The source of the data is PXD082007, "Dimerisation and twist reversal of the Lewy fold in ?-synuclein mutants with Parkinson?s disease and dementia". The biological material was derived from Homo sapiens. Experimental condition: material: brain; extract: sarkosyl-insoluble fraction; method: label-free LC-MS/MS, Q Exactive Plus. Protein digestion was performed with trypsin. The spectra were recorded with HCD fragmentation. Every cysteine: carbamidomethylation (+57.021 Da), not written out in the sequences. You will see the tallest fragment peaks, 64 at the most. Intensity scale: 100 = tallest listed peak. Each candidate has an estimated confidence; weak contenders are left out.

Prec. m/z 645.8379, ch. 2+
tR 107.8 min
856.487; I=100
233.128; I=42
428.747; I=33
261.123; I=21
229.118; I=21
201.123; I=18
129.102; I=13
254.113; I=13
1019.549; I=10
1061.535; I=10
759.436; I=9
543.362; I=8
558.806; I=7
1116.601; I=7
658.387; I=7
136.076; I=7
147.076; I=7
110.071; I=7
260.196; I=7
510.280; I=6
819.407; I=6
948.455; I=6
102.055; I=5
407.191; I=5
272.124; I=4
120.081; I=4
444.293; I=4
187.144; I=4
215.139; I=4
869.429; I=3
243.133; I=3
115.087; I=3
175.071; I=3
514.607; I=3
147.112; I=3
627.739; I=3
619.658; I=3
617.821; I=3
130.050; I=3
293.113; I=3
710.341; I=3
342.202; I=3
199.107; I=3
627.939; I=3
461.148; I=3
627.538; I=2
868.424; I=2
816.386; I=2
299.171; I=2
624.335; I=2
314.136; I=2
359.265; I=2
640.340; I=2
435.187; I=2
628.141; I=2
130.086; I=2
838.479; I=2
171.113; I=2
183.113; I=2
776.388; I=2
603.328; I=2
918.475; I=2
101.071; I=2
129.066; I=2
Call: SSPYPTDVARVV 0.99
Calculated monoisotopic mass: 1289.6616 Da
Precursor mass error: -0.2 ppm
Neutral mass: 1289.661 Da
Cleavage: one end was not made by the enzyme
Fragment annotation: 136.076 = immonium Y, 147.076 = a2, 171.113 = VA internal, 175.071 = b2, 199.107 = PT internal, 233.128 = PY-CO internal, 254.113 = b3-H2O, 261.123 = PY internal, 272.124 = b3, 314.136 = PTD internal, 407.191 = a4, 428.747 = y8²⁺, 435.187 = b4, 444.293 = y4, 510.280 = y9²⁺, 543.362 = y5, 558.806 = y10²⁺, 640.340 = PTDVAR internal, 658.387 = y6, 759.436 = y7, 838.479 = y8-H2O, 856.487 = y8, 1019.549 = y9, 1116.601 = y10